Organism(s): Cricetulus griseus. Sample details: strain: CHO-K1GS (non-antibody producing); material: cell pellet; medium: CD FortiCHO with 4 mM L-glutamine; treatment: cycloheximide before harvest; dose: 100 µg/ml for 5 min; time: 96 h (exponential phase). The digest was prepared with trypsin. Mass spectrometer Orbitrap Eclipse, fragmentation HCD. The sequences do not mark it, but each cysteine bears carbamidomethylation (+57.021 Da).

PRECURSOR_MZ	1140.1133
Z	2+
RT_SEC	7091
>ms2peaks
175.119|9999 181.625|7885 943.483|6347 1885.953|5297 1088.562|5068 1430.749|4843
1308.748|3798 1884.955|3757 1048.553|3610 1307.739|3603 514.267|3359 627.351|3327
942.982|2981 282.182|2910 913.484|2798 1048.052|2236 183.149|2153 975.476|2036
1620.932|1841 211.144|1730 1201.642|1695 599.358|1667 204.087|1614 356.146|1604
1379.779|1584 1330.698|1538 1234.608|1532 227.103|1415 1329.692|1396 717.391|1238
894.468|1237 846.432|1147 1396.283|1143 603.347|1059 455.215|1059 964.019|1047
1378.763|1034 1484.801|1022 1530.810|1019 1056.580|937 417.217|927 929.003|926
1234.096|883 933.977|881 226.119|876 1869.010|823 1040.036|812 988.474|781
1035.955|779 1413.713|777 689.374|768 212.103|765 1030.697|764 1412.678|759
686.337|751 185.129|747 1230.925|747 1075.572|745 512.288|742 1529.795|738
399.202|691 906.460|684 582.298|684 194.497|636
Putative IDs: {"AIPLPEEVTQILEENSDLIR": "99%"}
Modified residues: none; Calculated monoisotopic mass: 2278.2056 Da; Mass error: +2.8 ppm; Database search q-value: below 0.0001; Precursor neutral mass: 2278.212 Da; Order taken from the database: A1-I2, P5-V8, S16-I19
Assigned peaks: 175.119 (y1); 603.347 (y5); 717.391 (y6); 846.432 (y7); 975.476 (y8); 1088.562 (y9); 1201.642 (y10); 1329.692 (y11); 1430.749 (y12); 1884.955 (y16); 942.982 (y16²⁺); 1048.052 (y18²⁺); 185.129 (b2); 282.182 (b3); 1413.713 (y12-NH3); 933.977 (y16-H2O²⁺); 356.146 (PEE internal); 455.215 (PEEV internal); 943.483 (y16²⁺ M+1); 1048.553 (y18²⁺ M+1); 1330.698 (y11 M+1); 1885.953 (y16 M+1)